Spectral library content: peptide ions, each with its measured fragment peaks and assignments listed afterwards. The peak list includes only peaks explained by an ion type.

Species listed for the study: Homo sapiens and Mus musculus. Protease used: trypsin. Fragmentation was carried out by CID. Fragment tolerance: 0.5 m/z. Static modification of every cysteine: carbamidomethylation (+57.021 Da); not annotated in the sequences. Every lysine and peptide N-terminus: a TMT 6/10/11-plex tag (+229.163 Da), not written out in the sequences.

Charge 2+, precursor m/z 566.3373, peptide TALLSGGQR
175.1 6 y1
331.2 22 b1
374.2 6 a2
402.2 24 b2
417.3 13 y4
487.3 15 a3
515.3 56 b3
557.3 100 precursor-H2O^2+
617.4 34 y6
628.4 51 b4
715.4 41 b5
730.4 27 y7
754.4 5 b6-H2O
772.4 20 b6
801.4 43 y8
802.5 9 y8 isotope
829.5 28 b7
957.4 30 b8
958.6 6 b8 isotope
Probability correct: 99%

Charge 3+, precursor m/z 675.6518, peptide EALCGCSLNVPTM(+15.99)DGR
346.9 8 y3 or y6^2+
453.4 5 y8^2+
543.4 5 b3
544.5 2 b3 isotope
551.9 22 b8-H2O^2+
560.7 3 b8^2+
618.0 8 b9^2+
633.4 2 y11^2+
667.6 100 b10^2+
692.4 76 y6
693.3 23 y6 isotope
703.1 3 b4
791.3 7 y7
792.4 3 y7 isotope
920.4 2 b6
989.5 4 b7-H2O
990.4 2 b7-H2O isotope
Probability correct: 99%

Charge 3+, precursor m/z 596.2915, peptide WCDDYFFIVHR
312.1 17 y2
336.1 16 y5^2+
410.0 27 y6^2+
411.2 74 y3
412.2 16 y3 isotope
416.2 4 b1
491.6 28 y7^2+
524.3 95 y4
525.4 22 y4 isotope
549.0 15 y8^2+
558.9 12 b6^2+
576.2 5 b2
632.6 13 b7^2+
671.4 100 y5
672.4 32 y5 isotope
806.4 61 b4
807.3 38 b4 isotope
818.4 33 y6
819.5 14 y6 isotope
969.5 74 b5
970.4 27 b5 isotope
1116.5 38 b6
1117.6 29 b6 isotope
1263.7 12 b7
1264.6 10 b7 isotope
Probability correct: 99%